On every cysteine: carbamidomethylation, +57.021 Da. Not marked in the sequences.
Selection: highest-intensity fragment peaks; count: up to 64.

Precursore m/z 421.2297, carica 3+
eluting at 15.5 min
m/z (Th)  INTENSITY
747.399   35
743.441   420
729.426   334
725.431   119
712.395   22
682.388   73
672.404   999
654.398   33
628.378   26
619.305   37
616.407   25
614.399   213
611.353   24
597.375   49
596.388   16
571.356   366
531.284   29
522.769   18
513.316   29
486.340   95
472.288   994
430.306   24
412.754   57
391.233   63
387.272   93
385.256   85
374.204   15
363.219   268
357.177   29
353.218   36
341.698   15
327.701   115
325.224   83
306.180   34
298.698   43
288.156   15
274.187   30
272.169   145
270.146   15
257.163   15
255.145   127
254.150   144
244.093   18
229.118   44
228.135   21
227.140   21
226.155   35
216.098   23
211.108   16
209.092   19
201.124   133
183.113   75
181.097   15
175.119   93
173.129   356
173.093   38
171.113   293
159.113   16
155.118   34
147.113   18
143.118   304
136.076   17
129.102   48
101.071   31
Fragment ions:
175.119 y1 +R
619.305 y5
747.399 y6 +K
374.204 y6 2+
531.284 y9 2+ +NSL
201.124 b2 +TV
522.769 y9-NH3 2+
183.113 b2-H2O
173.129 a2
Suggested sequence: TVNSLKEDLSR (probable, 90%)
Monoisotopic mass: 1260.6674 Da | Precursor error: -0.1 ppm | Matched intensity: 11% | Order not fixed by the main ion series: T1-V2, N3-L5, E7-S10

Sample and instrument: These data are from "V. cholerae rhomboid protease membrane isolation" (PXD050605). The biological source of the sample is Vibrio cholerae O1 biovar El Tor str. N16961. Experimental condition: strain: N16961; material: membrane fraction; fraction: gel band 10. The proteins were cleaved with trypsin. Instrument: Orbitrap Fusion Lumos.